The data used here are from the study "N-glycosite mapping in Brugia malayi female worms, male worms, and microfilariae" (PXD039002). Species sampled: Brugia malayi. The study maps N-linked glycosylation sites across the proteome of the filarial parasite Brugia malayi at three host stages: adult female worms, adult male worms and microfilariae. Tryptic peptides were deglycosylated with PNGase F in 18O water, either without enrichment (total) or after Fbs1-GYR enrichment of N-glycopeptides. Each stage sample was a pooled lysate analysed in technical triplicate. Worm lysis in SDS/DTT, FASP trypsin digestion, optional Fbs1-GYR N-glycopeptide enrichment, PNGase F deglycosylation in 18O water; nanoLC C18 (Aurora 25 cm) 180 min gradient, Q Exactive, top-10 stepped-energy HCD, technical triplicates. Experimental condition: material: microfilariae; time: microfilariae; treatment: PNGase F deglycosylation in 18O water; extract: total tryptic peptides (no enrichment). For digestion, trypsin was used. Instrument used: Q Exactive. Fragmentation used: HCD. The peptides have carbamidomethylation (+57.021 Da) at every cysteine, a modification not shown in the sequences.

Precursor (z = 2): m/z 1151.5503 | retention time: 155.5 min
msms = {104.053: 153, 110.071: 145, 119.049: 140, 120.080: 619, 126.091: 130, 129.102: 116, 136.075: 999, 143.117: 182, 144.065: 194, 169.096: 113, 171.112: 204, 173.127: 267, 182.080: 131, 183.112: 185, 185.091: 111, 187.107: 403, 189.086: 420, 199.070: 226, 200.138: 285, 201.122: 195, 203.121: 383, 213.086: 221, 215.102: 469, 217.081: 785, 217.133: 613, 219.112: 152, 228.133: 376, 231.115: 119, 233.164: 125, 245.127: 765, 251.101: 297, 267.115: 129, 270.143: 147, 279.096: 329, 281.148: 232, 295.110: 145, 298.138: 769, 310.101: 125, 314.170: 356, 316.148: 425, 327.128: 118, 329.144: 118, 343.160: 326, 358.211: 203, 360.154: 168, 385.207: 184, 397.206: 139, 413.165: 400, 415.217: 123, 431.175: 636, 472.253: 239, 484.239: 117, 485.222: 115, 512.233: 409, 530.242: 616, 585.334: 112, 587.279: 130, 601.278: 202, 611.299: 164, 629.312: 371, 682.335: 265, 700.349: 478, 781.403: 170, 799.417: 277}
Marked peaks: 104.05 (M immonium); 120.08 (F immonium); 136.08 (Y immonium); 143.12 (int. VA-CO); 171.11 (int. VA); 173.13 (int. TV-CO); 182.08 (y1); 183.11 (int. TV-H2O); 185.09 (int. DP-CO); 187.11 (int. VD-CO); 189.09 (a2); 199.07 (b2-H2O); 200.14 (int. IN-CO); 201.12 (int. TV); 203.12 (int. MV-CO); 213.09 (int. DP); 215.10 (int. VD); 217.08 (b2); 217.13 (int. PF-CO); 228.13 (int. IN); 231.12 (int. MV); 245.13 (int. PF); 251.10 (int. DY-CO); 267.12 (int. YM-CO); 279.10 (int. DY); 281.15 (y2); 295.11 (int. YM); 298.14 (b3-H2O); 314.17 (int. VDV); 316.15 (b3); 327.13 (int. NDP); 329.14 (int. VND); 343.16 (int. NID); 358.21 (int. PFI); 360.15 (int. DPF); 385.21 (int. DVVA); 413.17 (b4-H2O); 415.22 (int. TVDV); 431.18 (b4); 472.25 (int. PFIN); 512.23 (b5-H2O); 530.24 (b5); 585.33 (int. PFINI); 611.30 (b6-H2O); 629.31 (b6); 682.34 (b7-H2O); 700.35 (b7); 781.40 (b8-H2O); 799.42 (b8)
Candidate sequences:
- DTVDVVAVNDPFINIDYMVY, fairly confident, 90%
PTMs: none
Chemical formula: C105H156N22O34S
Backbone bonds with an ion: 9 of 19
Cleavage: one end was not made by the enzyme
Residues the ladder does not order: D1-T2, N9-M18